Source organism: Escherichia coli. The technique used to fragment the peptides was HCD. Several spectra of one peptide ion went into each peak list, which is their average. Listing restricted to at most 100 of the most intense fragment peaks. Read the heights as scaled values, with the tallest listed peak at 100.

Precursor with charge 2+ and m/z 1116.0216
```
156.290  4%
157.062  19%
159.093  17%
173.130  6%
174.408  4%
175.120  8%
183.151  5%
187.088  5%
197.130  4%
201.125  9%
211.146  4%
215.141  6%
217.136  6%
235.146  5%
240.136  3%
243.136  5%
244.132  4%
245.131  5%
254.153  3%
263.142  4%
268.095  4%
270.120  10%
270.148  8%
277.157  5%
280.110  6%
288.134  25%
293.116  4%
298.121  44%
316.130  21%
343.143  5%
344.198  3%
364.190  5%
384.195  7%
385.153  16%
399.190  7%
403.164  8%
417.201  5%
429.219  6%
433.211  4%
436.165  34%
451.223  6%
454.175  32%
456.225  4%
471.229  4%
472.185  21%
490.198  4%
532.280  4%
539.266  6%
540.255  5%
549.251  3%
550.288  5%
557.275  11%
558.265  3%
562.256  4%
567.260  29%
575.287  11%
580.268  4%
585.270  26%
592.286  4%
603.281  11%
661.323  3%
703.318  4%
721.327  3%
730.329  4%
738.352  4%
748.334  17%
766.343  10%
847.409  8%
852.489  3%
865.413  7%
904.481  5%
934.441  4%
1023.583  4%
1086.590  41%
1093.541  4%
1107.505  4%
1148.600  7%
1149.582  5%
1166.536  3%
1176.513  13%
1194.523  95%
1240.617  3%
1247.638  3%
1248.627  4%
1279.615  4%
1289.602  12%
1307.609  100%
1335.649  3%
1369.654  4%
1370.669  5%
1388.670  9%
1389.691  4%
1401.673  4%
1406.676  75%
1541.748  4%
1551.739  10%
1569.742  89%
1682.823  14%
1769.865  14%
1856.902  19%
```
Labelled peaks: 1093.541 [y11], 316.130 [b2 +EW], 403.164 [b3 +S], 490.198 [b4 +S], 603.281 [b5 +L], 766.343 [b6 +Y], 865.413 [b7 +V], 298.121 [b2-H2O], 385.153 [b3-H2O], 472.185 [b4-H2O], 585.270 [b5-H2O], 748.334 [b6-H2O], 847.409 [b7-H2O], 288.134 [a2], 575.287 [a5], 738.352 [a6], 1107.505 [precursor-NH3++], 364.190 [internal-SLY], 451.223 [internal-SSLY], 159.093 [imm. W]
Shortlist: {"EWSSLYVIC(cam)DDASAASLLCK": "90%"}
Modified residues: carbamidomethylation on C9; Theoretical neutral mass: 2230.0286 Da; Protein: Erythronate-4-phosphate dehydrogenase (pdxB, P05459); Protein positions: 348-367